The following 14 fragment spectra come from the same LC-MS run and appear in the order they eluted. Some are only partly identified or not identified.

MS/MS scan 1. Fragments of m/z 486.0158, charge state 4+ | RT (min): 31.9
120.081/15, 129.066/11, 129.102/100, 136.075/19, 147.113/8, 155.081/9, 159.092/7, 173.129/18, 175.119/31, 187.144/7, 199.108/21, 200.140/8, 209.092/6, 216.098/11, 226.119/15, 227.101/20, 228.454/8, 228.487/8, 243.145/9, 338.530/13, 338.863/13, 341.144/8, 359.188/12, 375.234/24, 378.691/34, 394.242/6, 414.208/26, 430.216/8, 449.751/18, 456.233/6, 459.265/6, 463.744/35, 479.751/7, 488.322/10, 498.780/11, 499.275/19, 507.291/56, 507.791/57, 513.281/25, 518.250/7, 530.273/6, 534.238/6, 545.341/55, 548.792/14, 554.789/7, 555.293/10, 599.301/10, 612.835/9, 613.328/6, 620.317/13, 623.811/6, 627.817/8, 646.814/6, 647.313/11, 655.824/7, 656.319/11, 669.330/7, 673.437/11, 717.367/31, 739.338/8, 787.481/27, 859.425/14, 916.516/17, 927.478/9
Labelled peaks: 463.744 (b9²⁺) | 378.691 (b7²⁺) | 717.367 (y6) | 175.119 (y1) | 414.208 (b8²⁺) | 548.792 (b11²⁺) | 620.317 (y5) | 359.188 (y6²⁺) | 612.835 (b12²⁺) | 739.338 (b7-NH3) | 159.092 (imm W)
Proposed peptide: RRAEAGDAVVAKPGVW[Dioxidation]AR
How sure: 85%
Other contenders: none of these (confidence 15%)
Precursor mass error: +0.0 ppm

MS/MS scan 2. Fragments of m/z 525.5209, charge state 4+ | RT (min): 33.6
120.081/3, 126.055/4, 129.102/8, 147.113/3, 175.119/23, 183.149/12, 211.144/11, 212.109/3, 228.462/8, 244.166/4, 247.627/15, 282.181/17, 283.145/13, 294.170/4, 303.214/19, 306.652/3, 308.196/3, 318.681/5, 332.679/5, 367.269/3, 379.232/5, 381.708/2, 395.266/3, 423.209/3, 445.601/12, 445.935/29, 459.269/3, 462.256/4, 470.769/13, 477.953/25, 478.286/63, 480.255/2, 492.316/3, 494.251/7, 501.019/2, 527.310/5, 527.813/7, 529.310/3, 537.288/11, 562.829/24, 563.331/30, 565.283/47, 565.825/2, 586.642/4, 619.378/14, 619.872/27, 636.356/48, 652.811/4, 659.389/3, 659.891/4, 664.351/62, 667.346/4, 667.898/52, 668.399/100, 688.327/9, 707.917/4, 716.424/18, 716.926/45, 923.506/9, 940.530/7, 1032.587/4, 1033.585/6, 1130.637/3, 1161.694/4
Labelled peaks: none
Proposed peptide: no confident match

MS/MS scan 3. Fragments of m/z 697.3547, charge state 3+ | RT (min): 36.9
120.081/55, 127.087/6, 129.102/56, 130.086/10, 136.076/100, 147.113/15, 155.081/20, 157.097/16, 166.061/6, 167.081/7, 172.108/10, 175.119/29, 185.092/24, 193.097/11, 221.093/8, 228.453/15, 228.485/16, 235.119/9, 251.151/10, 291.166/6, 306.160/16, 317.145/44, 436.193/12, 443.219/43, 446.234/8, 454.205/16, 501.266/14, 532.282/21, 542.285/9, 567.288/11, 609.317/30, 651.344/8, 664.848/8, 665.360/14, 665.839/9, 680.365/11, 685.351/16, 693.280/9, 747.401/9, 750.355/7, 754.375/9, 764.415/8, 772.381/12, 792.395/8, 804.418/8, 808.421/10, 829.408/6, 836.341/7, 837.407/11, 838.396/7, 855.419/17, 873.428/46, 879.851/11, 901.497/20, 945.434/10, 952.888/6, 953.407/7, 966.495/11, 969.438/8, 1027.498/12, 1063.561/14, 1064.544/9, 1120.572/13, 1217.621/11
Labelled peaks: 873.428 (b9) | 317.145 (y3) | 609.317 (y12²⁺) | 532.282 (y10²⁺) | 855.419 (b9-H2O) | 157.097 (b3²⁺) | 685.351 (b7) | 454.205 (y4) | 1063.561 (y10) | 501.266 (b5) | 1120.572 (y11) | 1027.498 (b11) | 772.381 (b8) | 436.193 (y4-H2O) | 1217.621 (y12) | 837.407 (y17-NH3²⁺) | 567.288 (y5) | 966.495 (y9) | 680.365 (y6) | 808.421 (y7) | 754.375 (b8-H2O)
Proposed peptide: KPSSTPSSTPGPSAQIIHPSN
How sure: 99%
Precursor mass error: -0.8 ppm
Cleavage: one end was not made by the enzyme

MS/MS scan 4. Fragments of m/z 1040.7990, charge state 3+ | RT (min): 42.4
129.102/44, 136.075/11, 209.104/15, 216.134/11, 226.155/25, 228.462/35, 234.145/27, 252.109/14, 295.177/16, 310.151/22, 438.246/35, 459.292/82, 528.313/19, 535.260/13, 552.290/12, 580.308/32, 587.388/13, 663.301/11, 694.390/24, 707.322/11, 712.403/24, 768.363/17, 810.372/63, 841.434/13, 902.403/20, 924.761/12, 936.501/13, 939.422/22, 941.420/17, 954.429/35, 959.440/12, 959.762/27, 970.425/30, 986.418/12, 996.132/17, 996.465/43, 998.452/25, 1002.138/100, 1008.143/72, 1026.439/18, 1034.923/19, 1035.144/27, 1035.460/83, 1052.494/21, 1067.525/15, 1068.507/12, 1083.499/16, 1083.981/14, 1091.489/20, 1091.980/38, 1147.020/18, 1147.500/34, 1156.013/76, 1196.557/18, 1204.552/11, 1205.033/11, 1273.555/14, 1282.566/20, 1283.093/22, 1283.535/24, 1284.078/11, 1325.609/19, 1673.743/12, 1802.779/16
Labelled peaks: 459.292 (y4) | 1156.013 (b20²⁺) | 1008.143 (precursor-H3PO4³⁺) | 810.372 (y7) | 129.102 (y1-H2O) | 438.246 (b4) | 954.429 (b9) | 1147.500 (b20-NH3²⁺) | 970.425 (b17²⁺) | 234.145 (y2) | 226.155 (internal-PK) | 712.403 (y7-H3PO4) | 310.151 (internal-TAH) | 939.422 (y8) | 1052.494 (y9) | 1282.566 (b23-H3PO4²⁺) | 1091.489 (b19²⁺) | 528.313 (y5-H3PO4) | 1325.609 (b12) | 1196.557 (b11) | 1147.020 (b20-H2O²⁺) | 1026.439 (b18-NH3²⁺) | 768.363 (b7) | 1802.779 (b16) | 209.104 (internal-AH) | 1067.525 (b10) | 1083.981 (y18²⁺) | 252.109 (internal-HN) | 535.260 (b5-NH3) | 841.434 (y8-H3PO4) | 552.290 (b5) | 1673.743 (b15) | 663.301 (b12²⁺) | 216.134 (y2-H2O) | 1204.552 (b21²⁺)
Proposed peptide: KTAHNSEADLEESFNEHELEPSS[Phospho]PKSK
How sure: 98%
Precursor mass error: +1.0 ppm

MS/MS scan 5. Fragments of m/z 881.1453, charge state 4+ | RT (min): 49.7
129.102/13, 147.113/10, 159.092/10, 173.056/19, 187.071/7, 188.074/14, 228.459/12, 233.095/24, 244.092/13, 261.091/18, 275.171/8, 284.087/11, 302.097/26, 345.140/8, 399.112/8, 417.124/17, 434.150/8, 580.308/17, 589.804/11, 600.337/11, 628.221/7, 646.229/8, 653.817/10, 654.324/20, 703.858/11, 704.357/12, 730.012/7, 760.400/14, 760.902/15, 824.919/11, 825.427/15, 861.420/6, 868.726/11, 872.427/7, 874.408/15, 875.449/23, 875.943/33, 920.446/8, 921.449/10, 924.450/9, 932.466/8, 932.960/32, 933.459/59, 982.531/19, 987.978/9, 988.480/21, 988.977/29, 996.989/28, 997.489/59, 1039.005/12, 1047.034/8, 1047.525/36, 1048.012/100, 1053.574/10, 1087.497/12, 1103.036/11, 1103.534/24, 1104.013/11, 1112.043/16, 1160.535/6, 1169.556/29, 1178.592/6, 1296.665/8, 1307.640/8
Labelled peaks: 233.095 (a2) | 982.531 (y9) | 261.091 (b2) | 129.102 (y1-H2O) | 147.113 (y1) | 159.092 (imm W) | 1053.574 (y10) | 1296.665 (y12) | 861.420 (y16-NH3²⁺)
Proposed peptide: MEPEEPHSEGASQEDGAQGAWGWAPLSHGSKEK isolated at M+2
How sure: 60%
Other contenders: none of these (confidence 40%)

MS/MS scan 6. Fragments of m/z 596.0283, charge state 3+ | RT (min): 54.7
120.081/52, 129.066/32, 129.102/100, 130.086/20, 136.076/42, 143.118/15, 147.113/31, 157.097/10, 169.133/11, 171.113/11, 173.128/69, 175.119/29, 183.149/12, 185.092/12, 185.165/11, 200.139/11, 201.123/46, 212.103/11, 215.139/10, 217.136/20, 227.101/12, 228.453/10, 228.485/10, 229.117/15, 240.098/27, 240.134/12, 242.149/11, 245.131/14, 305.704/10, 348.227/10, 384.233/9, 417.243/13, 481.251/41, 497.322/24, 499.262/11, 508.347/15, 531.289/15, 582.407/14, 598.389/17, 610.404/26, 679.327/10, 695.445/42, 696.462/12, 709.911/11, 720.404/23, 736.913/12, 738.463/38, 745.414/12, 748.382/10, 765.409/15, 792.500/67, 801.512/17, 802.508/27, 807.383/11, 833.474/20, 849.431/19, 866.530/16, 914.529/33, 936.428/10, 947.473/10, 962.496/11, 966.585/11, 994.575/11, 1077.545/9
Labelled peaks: 129.102 (y1-H2O) | 792.500 (y7) | 695.445 (y6) | 738.463 (b6) | 147.113 (y1) | 610.404 (b5) | 497.322 (b4) | 130.086 (y1-NH3) | 598.389 (y5) | 866.530 (b7) | 582.407 (a5) | 994.575 (b8) | 966.585 (a8) | 348.227 (y6²⁺) | 305.704 (b5²⁺)
Proposed peptide: VR[Methyl]INLQQQPPPLQIK
How sure: 85%
Other contenders: none of these (confidence 15%)
Precursor mass error: +0.3 ppm

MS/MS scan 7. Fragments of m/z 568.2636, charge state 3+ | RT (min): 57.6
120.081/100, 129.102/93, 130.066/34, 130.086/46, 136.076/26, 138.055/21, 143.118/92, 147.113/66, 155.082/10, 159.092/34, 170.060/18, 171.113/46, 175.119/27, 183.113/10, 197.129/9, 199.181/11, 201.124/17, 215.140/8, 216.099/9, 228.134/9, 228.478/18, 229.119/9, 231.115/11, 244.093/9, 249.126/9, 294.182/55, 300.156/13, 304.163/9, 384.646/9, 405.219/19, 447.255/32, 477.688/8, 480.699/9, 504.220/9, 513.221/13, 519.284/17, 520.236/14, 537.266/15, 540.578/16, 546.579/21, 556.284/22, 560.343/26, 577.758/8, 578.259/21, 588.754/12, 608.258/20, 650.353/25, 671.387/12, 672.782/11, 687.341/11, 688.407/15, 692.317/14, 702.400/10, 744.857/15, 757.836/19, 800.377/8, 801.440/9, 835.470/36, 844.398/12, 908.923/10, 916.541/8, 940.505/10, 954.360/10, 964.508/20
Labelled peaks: 120.081 (imm F) | 129.102 (y1-H2O) | 147.113 (y1) | 294.182 (y2) | 130.086 (y1-NH3) | 159.092 (imm W) | 650.353 (y5) | 405.219 (y3-H2O) | 537.266 (y4) | 520.236 (y4-NH3) | 954.360 (b7) | 216.099 (b2) | 384.646 (b6²⁺) | 477.688 (b7²⁺)
Proposed peptide: SQQERDWVLNEFK plus an aluminium ion in place of three protons (+23.958 Da), site not determined
How sure: 90%

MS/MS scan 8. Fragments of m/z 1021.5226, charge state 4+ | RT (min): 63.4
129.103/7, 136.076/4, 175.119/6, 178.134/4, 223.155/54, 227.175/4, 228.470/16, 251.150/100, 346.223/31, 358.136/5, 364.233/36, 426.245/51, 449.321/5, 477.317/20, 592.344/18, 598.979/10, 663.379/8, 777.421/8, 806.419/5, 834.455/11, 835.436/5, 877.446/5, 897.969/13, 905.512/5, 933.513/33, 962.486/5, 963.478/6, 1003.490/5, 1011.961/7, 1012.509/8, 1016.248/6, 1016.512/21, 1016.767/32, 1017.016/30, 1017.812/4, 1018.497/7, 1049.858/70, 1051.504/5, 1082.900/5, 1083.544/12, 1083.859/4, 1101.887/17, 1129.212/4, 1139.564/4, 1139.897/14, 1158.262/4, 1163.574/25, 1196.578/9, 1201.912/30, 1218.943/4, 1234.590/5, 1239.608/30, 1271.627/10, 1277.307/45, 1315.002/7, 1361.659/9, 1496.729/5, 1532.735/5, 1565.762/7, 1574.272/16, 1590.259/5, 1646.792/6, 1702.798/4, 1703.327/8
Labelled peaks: 251.150 (b2) | 1049.858 (y28³⁺) | 223.155 (a2) | 426.245 (y4) | 1277.307 (y35³⁺) | 364.233 (b3) | 933.513 (b9) | 1016.767 (precursor-NH3⁴⁺ isotope) | 346.223 (b3-H2O) | 1017.016 (precursor-NH3⁴⁺ 2nd isotope) | 1201.912 (y33³⁺) | 1239.608 (y34³⁺) | 1163.574 (y32³⁺) | 1016.512 (precursor-NH3⁴⁺) | 477.317 (b4) | 592.344 (b5) | 1101.887 (y30³⁺) | 1574.272 (y28²⁺) | 1139.897 (y31³⁺) | 897.969 (y17²⁺) | 598.979 (y17³⁺) | 663.379 (b6) | 777.421 (b7) | 1565.762 (y28-NH3²⁺) | 1315.002 (y36³⁺) | 1018.497 (y19-NH3²⁺) | 175.119 (y1) | 905.512 (a9) | 449.321 (a4) | 806.419 (y8) | 962.486 (y18²⁺) | 877.446 (y9) | 358.136 (internal-DANG) | 1218.943 (b33³⁺) | 1139.564 (y21-NH3²⁺) | 227.175 (internal-LL) | 136.076 (imm Y)
Proposed peptide: HLLIDANGVPYTYTVQLEEEPRGPPQREAPPGEPGPR isolated at M+3
How sure: 90%

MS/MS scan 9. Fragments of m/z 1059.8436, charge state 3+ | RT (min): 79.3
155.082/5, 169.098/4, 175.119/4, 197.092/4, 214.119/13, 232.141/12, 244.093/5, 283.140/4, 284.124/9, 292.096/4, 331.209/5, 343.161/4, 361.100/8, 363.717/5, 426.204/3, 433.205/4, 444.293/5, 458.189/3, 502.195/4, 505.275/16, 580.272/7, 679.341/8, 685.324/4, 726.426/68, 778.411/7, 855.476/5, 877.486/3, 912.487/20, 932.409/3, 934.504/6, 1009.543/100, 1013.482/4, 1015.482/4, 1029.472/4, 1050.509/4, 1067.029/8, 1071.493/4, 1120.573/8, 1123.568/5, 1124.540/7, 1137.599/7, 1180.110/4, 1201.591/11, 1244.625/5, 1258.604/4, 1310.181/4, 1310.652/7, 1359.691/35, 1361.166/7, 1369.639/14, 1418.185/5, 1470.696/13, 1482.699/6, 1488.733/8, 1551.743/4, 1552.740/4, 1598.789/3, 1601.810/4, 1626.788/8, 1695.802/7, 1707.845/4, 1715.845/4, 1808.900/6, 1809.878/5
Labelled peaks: 1009.543 (y10) | 726.426 (y7) | 912.487 (y9) | 505.275 (y10²⁺) | 214.119 (b2) | 232.141 (y2) | 284.124 (internal-PGE) | 1120.573 (y11-NH3) | 1137.599 (y11) | 1482.699 (y28²⁺) | 855.476 (y8) | 444.293 (y4) | 363.717 (y7²⁺) | 331.209 (y3) | 1418.185 (y27²⁺) | 244.093 (internal-NE) | 155.082 (internal-GP) | 343.161 (b3) | 197.092 (b2-NH3) | 175.119 (y1) | 1050.509 (y21-NH3²⁺) | 283.140 (internal-QPG) | 458.189 (b4)
Proposed peptide: VNEDTM[Oxidation]ELIRGPD[Dehydrated]GVCIPCQPGEPGQLVGR
How sure: 15%
Other contenders: VNEDT[Dehydrated]M[Oxidation]ELIRGPDGVCIPCQPGEPGQLVGR (confidence 10%); VNEDTM[Oxidation]E[Dehydrated]LIRGPDGVCIPCQPGEPGQLVGR (confidence 10%); none of these (confidence 65%)

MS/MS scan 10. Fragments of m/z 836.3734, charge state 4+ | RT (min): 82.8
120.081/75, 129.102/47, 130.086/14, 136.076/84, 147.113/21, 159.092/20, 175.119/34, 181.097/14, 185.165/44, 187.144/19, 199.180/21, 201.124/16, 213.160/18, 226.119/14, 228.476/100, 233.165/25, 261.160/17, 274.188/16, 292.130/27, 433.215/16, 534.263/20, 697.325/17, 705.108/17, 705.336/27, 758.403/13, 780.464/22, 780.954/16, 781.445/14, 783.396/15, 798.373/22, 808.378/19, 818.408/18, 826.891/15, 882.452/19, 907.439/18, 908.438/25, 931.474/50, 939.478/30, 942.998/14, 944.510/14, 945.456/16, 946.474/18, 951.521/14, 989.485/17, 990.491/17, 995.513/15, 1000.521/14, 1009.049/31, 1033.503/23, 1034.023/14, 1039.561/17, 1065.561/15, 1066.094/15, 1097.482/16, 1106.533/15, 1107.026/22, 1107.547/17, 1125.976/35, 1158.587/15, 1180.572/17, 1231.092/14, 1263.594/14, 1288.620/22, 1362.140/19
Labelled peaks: 136.076 (imm Y) | 120.081 (imm F) | 1125.976 (y21²⁺) | 175.119 (y1) | 292.130 (internal-GAY) | 798.373 (y8) | 534.263 (y6) | 697.325 (y7) | 433.215 (y5)
Proposed peptide: SNDGAYSLVLAGGYEDDVDHGNFFTYTGSGGR isolated at M+1
How sure: 90%

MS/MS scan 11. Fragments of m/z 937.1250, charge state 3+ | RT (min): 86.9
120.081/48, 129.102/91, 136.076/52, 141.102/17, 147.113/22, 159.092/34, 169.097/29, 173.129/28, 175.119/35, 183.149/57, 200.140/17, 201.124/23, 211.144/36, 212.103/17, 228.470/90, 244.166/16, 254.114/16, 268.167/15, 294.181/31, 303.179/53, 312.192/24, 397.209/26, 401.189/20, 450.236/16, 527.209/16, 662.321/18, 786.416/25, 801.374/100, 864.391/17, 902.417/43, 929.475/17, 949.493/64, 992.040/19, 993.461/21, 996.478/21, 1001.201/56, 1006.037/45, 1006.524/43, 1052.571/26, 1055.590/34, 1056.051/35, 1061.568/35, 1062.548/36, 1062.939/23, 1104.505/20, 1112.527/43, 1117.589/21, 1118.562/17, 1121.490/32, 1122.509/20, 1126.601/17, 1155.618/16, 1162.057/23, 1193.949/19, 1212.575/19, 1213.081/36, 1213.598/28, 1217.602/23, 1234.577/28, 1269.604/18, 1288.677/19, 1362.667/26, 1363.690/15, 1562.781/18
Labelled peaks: 303.179 (y2) | 1112.527 (y18²⁺) | 1213.081 (y20²⁺ isotope) | 175.119 (y1) | 159.092 (imm W) | 1121.490 (y9) | 1234.577 (y10) | 1362.667 (y11) | 1162.057 (y19²⁺) | 996.478 (y16²⁺) | 1212.575 (y20²⁺) | 1562.781 (y13) | 864.391 (y7) | 254.114 (b3-H2O)
Proposed peptide: SSPLTVTMDWQSIKIQELMSDDQR isolated at M+1
How sure: 90%

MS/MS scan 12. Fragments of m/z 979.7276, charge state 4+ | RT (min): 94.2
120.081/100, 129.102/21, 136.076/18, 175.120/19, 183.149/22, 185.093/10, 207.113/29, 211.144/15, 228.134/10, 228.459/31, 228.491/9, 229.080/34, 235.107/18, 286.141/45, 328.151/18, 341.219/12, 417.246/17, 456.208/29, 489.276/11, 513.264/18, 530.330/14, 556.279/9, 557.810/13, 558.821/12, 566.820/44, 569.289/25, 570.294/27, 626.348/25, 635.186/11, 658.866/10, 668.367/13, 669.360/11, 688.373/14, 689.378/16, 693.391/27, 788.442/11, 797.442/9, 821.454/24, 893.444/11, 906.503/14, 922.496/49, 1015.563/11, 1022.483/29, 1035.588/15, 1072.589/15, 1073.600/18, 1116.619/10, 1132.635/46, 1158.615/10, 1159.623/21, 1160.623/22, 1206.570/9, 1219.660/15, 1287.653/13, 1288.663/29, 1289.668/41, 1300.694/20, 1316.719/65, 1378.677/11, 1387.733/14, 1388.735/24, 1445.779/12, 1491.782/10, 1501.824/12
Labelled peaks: 120.081 (imm F) | 1316.719 (y11) | 922.496 (y7) | 1132.635 (y9) | 566.820 (y9²⁺) | 207.113 (a2) | 693.391 (y5) | 821.454 (y6) | 175.120 (y1) | 136.076 (imm Y) | 235.107 (b2) | 417.246 (y3) | 1219.660 (y10) | 1035.588 (y8) | 530.330 (y4) | 557.810 (y9-H2O²⁺) | 1445.779 (y12) | 658.866 (y11²⁺)
Proposed peptide: FSCVDCEPM[Oxidation]VIDKLPFD[Dehydrated]KYELEPSPLTQYILER
How sure: 10%
Other contenders: FSCVD[Dehydrated]CEPM[Oxidation]VIDKLPFDKYELEPSPLTQYILER (confidence 10%); FSCVDCEPM[Oxidation]VID[Dehydrated]KLPFDKYELEPSPLTQYILER (confidence 10%); none of these (confidence 70%)

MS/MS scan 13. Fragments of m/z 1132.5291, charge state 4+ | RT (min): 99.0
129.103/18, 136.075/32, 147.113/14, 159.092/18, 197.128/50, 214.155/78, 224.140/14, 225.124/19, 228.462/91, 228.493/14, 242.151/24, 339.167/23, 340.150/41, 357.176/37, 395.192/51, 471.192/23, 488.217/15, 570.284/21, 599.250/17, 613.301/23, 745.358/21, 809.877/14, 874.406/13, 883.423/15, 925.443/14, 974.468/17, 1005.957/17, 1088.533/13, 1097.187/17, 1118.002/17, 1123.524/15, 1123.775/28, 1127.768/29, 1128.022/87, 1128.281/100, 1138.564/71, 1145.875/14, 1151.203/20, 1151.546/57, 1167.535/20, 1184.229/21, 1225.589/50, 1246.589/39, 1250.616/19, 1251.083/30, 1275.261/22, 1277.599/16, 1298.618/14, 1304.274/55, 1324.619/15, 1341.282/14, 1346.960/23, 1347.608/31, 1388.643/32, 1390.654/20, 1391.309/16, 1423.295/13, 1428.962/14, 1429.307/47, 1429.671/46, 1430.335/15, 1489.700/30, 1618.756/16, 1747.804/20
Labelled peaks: 1128.281 (precursor-NH3⁴⁺ isotope) | 1128.022 (precursor-NH3⁴⁺) | 214.155 (a2) | 1138.564 (y9) | 1151.546 (y29³⁺ isotope) | 1304.274 (y33³⁺) | 1225.589 (y10) | 1429.307 (y36³⁺ isotope) | 340.150 (b3-NH3) | 357.176 (b3) | 136.075 (imm Y) | 1388.643 (y11) | 1489.700 (y12) | 1127.768 (precursor-H2O⁴⁺) | 242.151 (b2) | 339.167 (b3-H2O) | 471.192 (b4-NH3) | 1346.960 (y34³⁺) | 613.301 (y10²⁺) | 1275.261 (y32³⁺) | 1184.229 (y30³⁺) | 745.358 (y12²⁺) | 1747.804 (y14) | 1151.203 (y29³⁺) | 1167.535 (b20-H2O²⁺) | 1390.654 (y35³⁺) | 225.124 (b2-NH3) | 1250.616 (y21²⁺) | 159.092 (imm W) | 129.103 (y1-H2O) | 974.468 (y16²⁺) | 1118.002 (b19-H2O²⁺) | 599.250 (b5-NH3) | 1618.756 (y13) | 1324.619 (b23-H2O²⁺) | 488.217 (b4) | 147.113 (y1) | 224.140 (b2-H2O) | 809.877 (y13²⁺) | 1428.962 (y36³⁺) | 874.406 (y14²⁺)
Proposed peptide: QLDMQSSWVYETGRLCEPEVLNSLEETYSPFFRNNSEK isolated at M+1
How sure: 85%
Other contenders: QLDMQSSWVYETGRLCEPEVLN[Deamidated]SLEETYSPFFRNNSEK (confidence 5%)

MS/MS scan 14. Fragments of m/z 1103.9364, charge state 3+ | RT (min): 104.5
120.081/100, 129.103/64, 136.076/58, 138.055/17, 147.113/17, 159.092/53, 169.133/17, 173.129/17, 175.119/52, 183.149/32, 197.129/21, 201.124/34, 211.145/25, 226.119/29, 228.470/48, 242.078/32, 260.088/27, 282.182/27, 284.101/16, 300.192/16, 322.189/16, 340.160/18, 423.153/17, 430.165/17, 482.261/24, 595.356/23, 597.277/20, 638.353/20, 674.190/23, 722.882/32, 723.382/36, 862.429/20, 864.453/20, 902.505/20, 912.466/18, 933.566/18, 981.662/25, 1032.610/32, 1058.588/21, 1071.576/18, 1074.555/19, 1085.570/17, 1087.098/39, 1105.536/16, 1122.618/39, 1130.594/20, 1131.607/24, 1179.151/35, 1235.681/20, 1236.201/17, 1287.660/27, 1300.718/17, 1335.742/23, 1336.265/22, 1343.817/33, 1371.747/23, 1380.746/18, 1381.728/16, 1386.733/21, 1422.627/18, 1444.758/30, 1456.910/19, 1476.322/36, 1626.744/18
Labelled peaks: 120.081 (imm F) | 175.119 (y1) | 1122.618 (y22²⁺) | 1087.098 (y21²⁺) | 1476.322 (y29²⁺) | 1179.151 (y23²⁺) | 1343.817 (y11) | 242.078 (b3-H2O) | 260.088 (b3) | 282.182 (internal-PLA) | 981.662 (y8) | 482.261 (internal-PLAAE) | 1335.742 (y26²⁺) | 1058.588 (y20²⁺) | 1235.681 (y24²⁺) | 1456.910 (y12)
Proposed peptide: DGSVPLAAEILAGGCAGGSQVIFTNPLEIVK[Methyl]IR
How sure: 20%
Other contenders: DGSVPLAAEILAGGCAGGSQVIFTNPLE[Methyl]IVKIR (confidence 15%); none of these (confidence 65%)

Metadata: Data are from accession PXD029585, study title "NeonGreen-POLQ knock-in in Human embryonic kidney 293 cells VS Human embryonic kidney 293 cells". This one is from Homo sapiens. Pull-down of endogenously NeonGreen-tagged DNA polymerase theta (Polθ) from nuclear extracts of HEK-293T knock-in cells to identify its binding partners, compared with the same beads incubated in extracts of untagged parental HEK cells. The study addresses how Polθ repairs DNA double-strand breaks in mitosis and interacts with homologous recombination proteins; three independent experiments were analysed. Sample conditions: strain: HEK-293T; material: nuclear extract; extract: mNeonGreen-Trap immunoprecipitation. Protein digestion was performed with trypsin. These are HCD spectra acquired on Orbitrap Exploris 480.